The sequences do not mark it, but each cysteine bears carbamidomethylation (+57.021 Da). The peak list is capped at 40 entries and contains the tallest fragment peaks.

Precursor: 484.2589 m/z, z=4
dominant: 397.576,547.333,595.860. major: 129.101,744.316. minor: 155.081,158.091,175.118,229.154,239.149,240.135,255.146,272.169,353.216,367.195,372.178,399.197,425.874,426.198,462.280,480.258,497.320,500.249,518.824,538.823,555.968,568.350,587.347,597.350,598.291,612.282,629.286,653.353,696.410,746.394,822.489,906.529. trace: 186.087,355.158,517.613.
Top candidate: KENAGEDPGLARQAPKPR
Confidence in the match: 99%
Mods: none
Formula: C81H136N28O27
Monoisotopic mass: 1933.0130 Da
Backbone bonds with an ion: 12 of 17
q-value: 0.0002
Protein: Dermcidin (DCD, P81605)
Protein positions: 42-59
Organism: Homo sapiens
Observed mass: 1933.006 Da
Residues the ladder does not order: K1-A4, A11-R12, P15-K16
Annotation:
| m/z | ion |
|---|---|
| 155.081 | PG internal |
| 158.091 | y1-NH3 |
| 175.118 | y1 |
| 186.087 | NA internal |
| 240.135 | b2-H2O |
| 255.146 | y2-NH3 |
| 272.169 | y2 |
| 355.158 | b3-NH3 |
| 397.576 | y11³⁺ |
| 426.198 | b4-NH3 |
| 462.280 | y8²⁺ |
| 497.320 | y4 |
| 500.249 | b5 |
| 518.824 | y9²⁺ |
| 538.823 | y10-NH3²⁺ |
| 547.333 | y10²⁺ |
| 568.350 | y5 |
| 587.347 | y11-NH3²⁺ |
| 595.860 | y11²⁺ |
| 629.286 | b6 |
| 696.410 | y6 |
| 744.316 | b7 |
| 746.394 | y14²⁺ |
| 906.529 | y8-NH3 |

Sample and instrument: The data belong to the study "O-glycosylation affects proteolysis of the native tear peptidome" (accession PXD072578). Sample origin: Homo sapiens. The peptides were measured without protease digestion. MS/MS on Orbitrap Eclipse, fragmentation by HCD.